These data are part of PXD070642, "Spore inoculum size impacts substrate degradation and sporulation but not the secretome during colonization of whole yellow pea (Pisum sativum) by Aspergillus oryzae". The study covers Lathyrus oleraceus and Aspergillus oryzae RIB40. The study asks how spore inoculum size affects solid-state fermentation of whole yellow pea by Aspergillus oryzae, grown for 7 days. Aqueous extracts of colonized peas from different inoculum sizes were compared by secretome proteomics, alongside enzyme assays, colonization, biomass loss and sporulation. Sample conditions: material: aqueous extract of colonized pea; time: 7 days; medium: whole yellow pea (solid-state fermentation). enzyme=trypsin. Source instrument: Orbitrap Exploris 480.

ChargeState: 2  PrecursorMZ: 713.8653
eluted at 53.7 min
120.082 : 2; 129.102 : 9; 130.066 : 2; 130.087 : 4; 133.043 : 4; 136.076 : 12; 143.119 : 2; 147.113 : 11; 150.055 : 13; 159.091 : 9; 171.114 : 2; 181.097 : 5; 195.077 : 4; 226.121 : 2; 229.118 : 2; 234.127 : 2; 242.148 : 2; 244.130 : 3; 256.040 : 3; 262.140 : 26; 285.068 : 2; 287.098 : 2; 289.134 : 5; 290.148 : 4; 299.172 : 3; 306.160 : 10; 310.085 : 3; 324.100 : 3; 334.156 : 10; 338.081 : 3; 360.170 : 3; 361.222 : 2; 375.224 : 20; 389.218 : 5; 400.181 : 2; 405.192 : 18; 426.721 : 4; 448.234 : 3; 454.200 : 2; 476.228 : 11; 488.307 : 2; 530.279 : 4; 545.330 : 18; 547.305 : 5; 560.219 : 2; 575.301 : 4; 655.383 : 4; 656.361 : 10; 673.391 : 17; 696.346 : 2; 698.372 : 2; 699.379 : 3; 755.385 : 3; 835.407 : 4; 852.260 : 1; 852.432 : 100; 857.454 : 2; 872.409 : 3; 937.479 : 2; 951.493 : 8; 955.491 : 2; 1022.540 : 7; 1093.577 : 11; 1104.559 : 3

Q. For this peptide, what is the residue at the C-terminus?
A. Arginine, R.

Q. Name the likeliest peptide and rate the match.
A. WFAAVPGPTNPNR (98%)

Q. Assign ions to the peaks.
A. y6 at 698.372, y7 at 755.385, y8 at 852.432, y8(2+) at 426.721, y9 at 951.493, y10 at 1022.540, y11 at 1093.577, b2 at 334.156, b3 at 405.192, b4 at 476.228, b5 at 575.301, y8-NH3 at 835.407, a2 at 306.160, a4 at 448.234, a5 at 547.305, internal AV-CO at 143.119, internal AV at 171.114, internal FAA at 290.148, internal FAAV at 389.218, immonium F at 120.082, immonium W at 159.091

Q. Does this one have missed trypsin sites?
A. No missed sites.

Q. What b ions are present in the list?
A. b2, b3, b4 and b5.